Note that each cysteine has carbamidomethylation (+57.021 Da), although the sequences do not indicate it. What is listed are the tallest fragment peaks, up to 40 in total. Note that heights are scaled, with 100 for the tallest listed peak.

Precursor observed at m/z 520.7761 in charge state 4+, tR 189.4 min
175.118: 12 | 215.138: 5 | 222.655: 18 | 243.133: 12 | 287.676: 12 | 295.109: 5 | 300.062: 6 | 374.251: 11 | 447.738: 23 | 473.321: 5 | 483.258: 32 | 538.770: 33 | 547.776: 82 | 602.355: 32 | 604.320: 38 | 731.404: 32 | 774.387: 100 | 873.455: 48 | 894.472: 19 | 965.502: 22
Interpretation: FRQGLGDVIEAYEEVAKR
Confidence in the match: confident
Calculated monoisotopic mass: 2079.0749 Da
Matched intensity: 93%
Backbone bonds with an ion: 10 of 17
From protein: Phosphoribosylaminoimidazole-succinocarboxamide synthase (purC, Q88NG9)
Organism: Pseudomonas putida
What each peak is: 175.12 [y(1)], 215.14 [int(IE-CO)], 243.13 [int(IE)], 374.25 [y(3)], 447.74 [y(7)^2], 473.32 [y(4)], 483.26 [y(8)^2], 538.77 [y(9)-H2O^2], 547.78 [y(9)^2], 602.36 [y(5)], 604.32 [y(10)^2], 731.40 [y(6)], 774.39 [b(7)], 873.46 [b(8)], 894.47 [y(7)], 965.50 [y(8)]

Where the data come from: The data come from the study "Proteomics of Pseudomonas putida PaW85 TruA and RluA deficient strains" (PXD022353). The sample was obtained from Pseudomonas putida KT2440. Sample conditions: strain: PaW85 (KT2440 isogenic); material: whole cells; genotype: truA deletion; medium: M9 glucose + casamino acids; time: mid-log phase. Digest: trypsin. MS instrument: LTQ Orbitrap XL.